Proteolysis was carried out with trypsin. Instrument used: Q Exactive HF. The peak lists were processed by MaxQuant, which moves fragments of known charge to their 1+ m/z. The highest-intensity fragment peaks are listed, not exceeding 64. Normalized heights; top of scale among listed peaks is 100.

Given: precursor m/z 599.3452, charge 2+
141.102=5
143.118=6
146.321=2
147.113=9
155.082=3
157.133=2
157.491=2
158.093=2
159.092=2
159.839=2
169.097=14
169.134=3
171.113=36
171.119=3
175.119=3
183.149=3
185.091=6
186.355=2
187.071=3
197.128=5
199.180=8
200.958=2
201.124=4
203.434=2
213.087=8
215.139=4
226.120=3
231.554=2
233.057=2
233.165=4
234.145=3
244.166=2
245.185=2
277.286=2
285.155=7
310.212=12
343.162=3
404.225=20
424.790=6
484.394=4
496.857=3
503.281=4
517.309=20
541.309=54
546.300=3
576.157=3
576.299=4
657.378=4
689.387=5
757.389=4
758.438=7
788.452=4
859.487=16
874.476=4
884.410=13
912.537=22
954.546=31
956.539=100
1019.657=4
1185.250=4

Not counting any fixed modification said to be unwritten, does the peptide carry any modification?
No.

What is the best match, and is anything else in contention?
VAAPAVLNDISK 99%

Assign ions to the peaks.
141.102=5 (?)
143.118=6 (a2)
146.321=2 (?)
147.113=9 (y1)
155.082=3 (?)
157.133=2 (?)
157.491=2 (?)
158.093=2 (?)
159.092=2 (?)
159.839=2 (?)
169.097=14 (?)
169.134=3 (?)
171.113=36 (b2)
171.119=3 (?)
175.119=3 (?)
183.149=3 (?)
185.091=6 (?)
186.355=2 (?)
187.071=3 (?)
197.128=5 (?)
199.180=8 (?)
200.958=2 (?)
201.124=4 (?)
203.434=2 (?)
213.087=8 (?)
215.139=4 (?)
226.120=3 (?)
231.554=2 (?)
233.057=2 (?)
233.165=4 (?)
234.145=3 (y2)
244.166=2 (?)
245.185=2 (?)
277.286=2 (?)
285.155=7 (?)
310.212=12 (?)
343.162=3 (LND internal)
404.225=20 (?)
424.790=6 (?)
484.394=4 (?)
496.857=3 (?)
503.281=4 (?)
517.309=20 (?)
541.309=54 (?)
546.300=3 (?)
576.157=3 (?)
576.299=4 (y5)
657.378=4 (?)
689.387=5 (y6)
757.389=4 (?)
758.438=7 (?)
788.452=4 (y7)
859.487=16 (y8)
874.476=4 (?)
884.410=13 (?)
912.537=22 (?)
954.546=31 (?)
956.539=100 (y9)
1019.657=4 (?)
1185.250=4 (?)

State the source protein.
Protein PRRC2C (Prrc2c, Q3TLH4), residues 1948 to 1959.

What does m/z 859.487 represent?
The annotation at m/z 859.487 is y8, which stands for the last 8 residues (AVLNDISK), charge 1+.

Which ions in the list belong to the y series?
y1, y2, y5, y6, y7, y8 and y9.